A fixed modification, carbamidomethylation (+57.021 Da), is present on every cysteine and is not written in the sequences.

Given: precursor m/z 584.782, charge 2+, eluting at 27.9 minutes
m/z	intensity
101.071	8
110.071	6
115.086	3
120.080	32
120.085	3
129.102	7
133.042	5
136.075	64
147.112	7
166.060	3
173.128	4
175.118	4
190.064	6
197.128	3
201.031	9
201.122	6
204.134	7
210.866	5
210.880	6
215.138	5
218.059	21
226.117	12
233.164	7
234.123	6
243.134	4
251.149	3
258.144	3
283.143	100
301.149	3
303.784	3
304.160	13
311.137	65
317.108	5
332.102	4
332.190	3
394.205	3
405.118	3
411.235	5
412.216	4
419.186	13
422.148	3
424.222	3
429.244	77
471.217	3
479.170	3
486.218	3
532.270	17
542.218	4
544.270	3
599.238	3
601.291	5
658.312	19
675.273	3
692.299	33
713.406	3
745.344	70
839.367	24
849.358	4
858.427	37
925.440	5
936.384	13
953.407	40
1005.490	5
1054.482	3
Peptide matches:
1) YFISGGDPQGK, probability 99%
PTMs: none
Chemical formula: C53H77N13O17
Theoretical neutral mass: 1167.5560 Da
Intensity explained: 65%
Bond coverage: 10 of 10
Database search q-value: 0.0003
Precursor neutral mass: 1167.549 Da
What each peak is:
283.143 → a2
429.244 → y4
745.344 → y8
311.137 → b2
136.075 → imm(Y)
858.427 → y9
120.080 → imm(F)
658.312 → y7
226.117 → internal PQ
101.071 → imm(Q)
129.102 → y1-H2O
204.134 → y2
147.112 → y1
201.122 → internal IS
411.235 → y4-H2O
1005.490 → y10
317.108 → internal SGGD
601.291 → y6
412.216 → y4-NH3
173.128 → internal IS-CO
301.149 → y6²⁺
424.222 → b3
332.190 → y3
258.144 → internal ISG
544.270 → y5

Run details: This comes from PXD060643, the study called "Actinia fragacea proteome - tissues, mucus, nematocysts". Species of origin: Actinia fragacea. Digested with trypsin. Instrument = Q Exactive HF; fragmentation = HCD.